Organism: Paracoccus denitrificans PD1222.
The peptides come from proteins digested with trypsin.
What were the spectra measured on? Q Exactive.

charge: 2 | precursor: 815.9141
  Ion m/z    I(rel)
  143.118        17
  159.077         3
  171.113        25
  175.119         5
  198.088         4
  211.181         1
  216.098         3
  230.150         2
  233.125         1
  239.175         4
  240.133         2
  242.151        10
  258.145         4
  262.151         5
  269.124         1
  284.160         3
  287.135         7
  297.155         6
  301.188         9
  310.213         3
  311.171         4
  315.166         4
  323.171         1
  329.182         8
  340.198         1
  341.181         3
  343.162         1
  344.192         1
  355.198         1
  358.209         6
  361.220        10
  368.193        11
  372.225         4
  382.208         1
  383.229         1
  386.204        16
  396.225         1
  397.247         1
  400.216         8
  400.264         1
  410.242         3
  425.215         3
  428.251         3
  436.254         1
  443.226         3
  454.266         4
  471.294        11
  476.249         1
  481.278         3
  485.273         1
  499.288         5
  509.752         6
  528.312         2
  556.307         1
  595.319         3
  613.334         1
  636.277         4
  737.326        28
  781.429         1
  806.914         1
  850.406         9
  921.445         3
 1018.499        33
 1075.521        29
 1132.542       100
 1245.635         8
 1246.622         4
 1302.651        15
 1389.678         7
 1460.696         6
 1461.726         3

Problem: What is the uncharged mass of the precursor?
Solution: (m/z − 1.00728) × 2 = 1629.814 Da.

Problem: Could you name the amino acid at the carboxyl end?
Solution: Arginine, i.e. R.

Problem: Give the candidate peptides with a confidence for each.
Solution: AVASGIGGPAITC(cam)DVSR, 99%

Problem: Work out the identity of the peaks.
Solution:
143.118 → a2
159.077 → AS internal
171.113 → b2
175.119 → y1
198.088 → ASG-H2O internal
216.098 → ASG internal
240.133 → VAS-H2O internal
242.151 → b3
258.145 → VAS internal
262.151 → y2
301.188 → a4
311.171 → b4-H2O
315.166 → VASG internal
329.182 → b4
344.192 → y3-NH3
358.209 → a5
361.220 → y3
368.193 → b5-H2O
383.229 → PAIT internal
386.204 → b5
471.294 → a6
476.249 → y4
481.278 → b6-H2O
499.288 → b6
509.752 → y9²⁺
528.312 → a7
556.307 → b7
595.319 → b8-H2O
613.334 → b8
636.277 → y5
737.326 → y6
781.429 → b10
806.914 → precursor-H2O²⁺
850.406 → y7
921.445 → y8
1018.499 → y9
1075.521 → y10
1132.542 → y11
1245.635 → y12
1302.651 → y13
1389.678 → y14

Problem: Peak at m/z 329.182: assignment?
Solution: It is b4 at m/z 329.182: the first 4 residues (AVAS), charge 1+.

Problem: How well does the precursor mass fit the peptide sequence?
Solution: By calculation the m/z is 815.9145, which means an error of -0.5 ppm.

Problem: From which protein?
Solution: Short-chain dehydrogenase/reductase SDR (Pden_1255, A1B1G6), residues 44 to 60.

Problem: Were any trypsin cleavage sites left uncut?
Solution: It has none.